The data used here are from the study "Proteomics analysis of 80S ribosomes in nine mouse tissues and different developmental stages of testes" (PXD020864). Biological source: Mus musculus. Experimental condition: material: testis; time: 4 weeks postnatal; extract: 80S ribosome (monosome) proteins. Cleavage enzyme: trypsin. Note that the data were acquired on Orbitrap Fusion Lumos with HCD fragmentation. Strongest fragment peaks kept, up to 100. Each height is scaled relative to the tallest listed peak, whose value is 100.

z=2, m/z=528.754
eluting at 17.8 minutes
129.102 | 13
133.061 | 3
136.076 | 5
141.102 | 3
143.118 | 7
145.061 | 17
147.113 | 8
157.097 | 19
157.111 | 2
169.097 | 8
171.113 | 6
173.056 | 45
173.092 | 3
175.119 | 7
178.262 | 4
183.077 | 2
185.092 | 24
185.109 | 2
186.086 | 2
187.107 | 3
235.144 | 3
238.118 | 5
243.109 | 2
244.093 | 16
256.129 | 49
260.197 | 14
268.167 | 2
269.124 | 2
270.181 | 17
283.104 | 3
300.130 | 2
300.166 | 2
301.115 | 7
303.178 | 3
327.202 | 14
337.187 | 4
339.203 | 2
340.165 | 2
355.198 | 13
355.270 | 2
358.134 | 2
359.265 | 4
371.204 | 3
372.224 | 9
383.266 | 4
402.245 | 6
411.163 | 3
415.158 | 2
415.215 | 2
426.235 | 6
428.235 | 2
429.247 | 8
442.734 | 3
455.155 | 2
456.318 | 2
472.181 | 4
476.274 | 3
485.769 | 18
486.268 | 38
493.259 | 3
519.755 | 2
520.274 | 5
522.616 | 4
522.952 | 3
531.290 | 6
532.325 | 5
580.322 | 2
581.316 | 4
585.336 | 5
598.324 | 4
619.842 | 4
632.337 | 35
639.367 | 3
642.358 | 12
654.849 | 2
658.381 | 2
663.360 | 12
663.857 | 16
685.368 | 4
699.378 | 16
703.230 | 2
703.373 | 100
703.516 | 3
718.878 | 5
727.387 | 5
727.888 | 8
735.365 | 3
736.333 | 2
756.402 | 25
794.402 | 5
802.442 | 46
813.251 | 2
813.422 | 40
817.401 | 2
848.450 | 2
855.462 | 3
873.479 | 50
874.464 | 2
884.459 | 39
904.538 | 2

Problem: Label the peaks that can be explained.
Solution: y1 +K = 147.11; y4 +PGA = 372.22; y5 +G = 429.25; y6 +G = 486.27; y7 +V = 585.34; y8 +G = 642.36; y9 +G = 699.38; y10 +G = 756.40; y11 +G = 813.42; y12 +A = 884.46; y12++ = 442.73; b1 +[+43.0058]-E = 173.06; b2 +A = 244.09; b3 +G = 301.12; b4 +G = 358.13; b5 +G = 415.16; b6 +G = 472.18; y1-H2O = 129.10; y4-NH3 = 355.20; b3-H2O = 283.10; a1 = 145.06; precursor-H2O++ = 519.76; internal AGG = 186.09; internal AGGG = 243.11; internal GGPG = 269.12

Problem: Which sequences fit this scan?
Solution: [+43.0058]-EAGGGGVGGPGAK - 90%

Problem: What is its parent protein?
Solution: SERPINE1 mRNA-binding protein 1 (Serbp1, Q9CY58), residues 40 to 52.